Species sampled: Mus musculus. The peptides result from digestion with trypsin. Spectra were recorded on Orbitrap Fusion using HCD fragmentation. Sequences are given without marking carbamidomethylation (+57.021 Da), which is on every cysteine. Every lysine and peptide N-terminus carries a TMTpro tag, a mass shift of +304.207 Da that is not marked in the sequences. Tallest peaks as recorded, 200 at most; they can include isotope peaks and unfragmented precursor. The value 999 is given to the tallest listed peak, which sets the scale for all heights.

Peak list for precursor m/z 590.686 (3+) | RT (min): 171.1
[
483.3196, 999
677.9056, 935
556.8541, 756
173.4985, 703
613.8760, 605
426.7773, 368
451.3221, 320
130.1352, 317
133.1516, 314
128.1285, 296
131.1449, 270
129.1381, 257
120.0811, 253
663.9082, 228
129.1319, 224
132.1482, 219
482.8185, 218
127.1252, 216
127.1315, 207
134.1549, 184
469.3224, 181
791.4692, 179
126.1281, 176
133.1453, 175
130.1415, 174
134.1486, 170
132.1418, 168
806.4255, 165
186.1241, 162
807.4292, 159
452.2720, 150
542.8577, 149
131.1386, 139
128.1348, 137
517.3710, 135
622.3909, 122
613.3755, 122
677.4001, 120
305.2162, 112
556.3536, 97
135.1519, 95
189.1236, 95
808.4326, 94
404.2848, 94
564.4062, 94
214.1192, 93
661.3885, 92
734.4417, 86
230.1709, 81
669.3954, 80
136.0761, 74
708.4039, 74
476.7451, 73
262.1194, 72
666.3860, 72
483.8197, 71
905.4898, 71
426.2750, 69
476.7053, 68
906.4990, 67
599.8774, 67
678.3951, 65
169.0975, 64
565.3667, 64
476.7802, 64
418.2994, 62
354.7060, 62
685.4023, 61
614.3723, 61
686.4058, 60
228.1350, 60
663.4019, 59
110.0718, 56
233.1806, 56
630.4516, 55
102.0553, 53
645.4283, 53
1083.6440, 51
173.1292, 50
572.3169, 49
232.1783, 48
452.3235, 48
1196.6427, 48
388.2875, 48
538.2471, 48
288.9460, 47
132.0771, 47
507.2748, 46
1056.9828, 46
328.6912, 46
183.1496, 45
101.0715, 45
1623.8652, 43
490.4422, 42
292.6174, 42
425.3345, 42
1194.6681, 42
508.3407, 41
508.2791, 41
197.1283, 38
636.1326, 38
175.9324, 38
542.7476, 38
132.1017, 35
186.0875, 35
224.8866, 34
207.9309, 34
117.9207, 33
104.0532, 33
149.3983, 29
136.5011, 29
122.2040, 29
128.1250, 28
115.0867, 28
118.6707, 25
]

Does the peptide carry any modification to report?
None.

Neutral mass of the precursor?
Neutral mass = 3 × (m/z − 1.00728) = 1769.036 Da.

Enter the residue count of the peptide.
A total of 10 residues.

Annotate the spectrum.
ion	m/z
y_2 +VA	189.1236
b_2^2 +DK	426.7773
b_3^2 +L	483.3196
b_4^2 +F	556.8541
b_5^2 +N	613.8760
b_6^2 +Q	677.9056
b_7^2 +I	734.4417
b_8^2 +N	791.4692
b_6-NH3^2	669.3954
internal-NV-CO	186.1241
internal-NV	214.1192
internal-IN	228.1350
internal-FN	262.1194
imm(Q)	101.0715
imm(F)	120.0811
whole tag	305.2162
tag reporter	126.1281
tag reporter	127.1252
tag reporter	127.1315
tag reporter	128.1250
tag reporter	128.1285
tag reporter	128.1348
tag reporter	129.1319
tag reporter	129.1381
tag reporter	130.1352
tag reporter	130.1415
tag reporter	131.1386
tag reporter	131.1449
tag reporter	132.1418
tag reporter	132.1482
tag reporter	133.1453
tag reporter	133.1516
tag reporter	134.1486
tag reporter	134.1549
tag reporter	135.1519
b_3^2 13C	483.8197
b_5^2 13C	614.3723

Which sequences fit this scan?
DKLFNQINVA
Confidence: confident, 98%

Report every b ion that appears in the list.
b2, b3, b4, b5, b6, b7 and b8.

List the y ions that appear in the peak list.
y2.